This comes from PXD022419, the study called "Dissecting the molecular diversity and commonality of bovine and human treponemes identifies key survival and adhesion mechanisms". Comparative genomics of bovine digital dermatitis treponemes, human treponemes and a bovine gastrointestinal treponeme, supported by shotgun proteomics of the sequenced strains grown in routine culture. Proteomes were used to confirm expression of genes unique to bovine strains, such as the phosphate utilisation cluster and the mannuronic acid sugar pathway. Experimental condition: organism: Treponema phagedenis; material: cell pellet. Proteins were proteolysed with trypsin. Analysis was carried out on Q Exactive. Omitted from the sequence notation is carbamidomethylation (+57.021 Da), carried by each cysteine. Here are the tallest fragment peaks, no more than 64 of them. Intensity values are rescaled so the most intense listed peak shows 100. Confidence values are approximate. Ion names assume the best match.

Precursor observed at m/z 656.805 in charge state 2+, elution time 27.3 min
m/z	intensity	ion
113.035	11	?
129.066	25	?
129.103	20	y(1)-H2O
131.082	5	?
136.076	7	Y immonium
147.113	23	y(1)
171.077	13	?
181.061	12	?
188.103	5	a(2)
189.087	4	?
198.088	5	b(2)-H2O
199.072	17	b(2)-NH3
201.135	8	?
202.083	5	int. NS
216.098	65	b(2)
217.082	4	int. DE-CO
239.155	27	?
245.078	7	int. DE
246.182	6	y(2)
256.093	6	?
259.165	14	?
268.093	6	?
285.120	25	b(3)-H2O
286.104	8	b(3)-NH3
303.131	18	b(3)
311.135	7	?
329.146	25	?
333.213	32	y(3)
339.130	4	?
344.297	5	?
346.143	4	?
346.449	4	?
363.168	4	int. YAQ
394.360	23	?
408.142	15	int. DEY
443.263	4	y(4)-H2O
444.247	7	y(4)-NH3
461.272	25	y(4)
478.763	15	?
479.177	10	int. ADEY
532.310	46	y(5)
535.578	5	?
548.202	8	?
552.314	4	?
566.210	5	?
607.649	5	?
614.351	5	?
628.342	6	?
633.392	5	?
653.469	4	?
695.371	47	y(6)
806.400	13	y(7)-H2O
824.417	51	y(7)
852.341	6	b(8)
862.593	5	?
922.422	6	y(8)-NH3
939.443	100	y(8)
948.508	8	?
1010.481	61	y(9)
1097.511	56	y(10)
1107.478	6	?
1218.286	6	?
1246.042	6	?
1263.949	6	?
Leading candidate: TNSADEYAQSVK [0.99]
Modifications: none | Theoretical neutral mass: 1311.5943 Da | Intensity explained: 70% | Measured neutral mass: 1311.595 Da | Order not shown by the fragments: T1-N2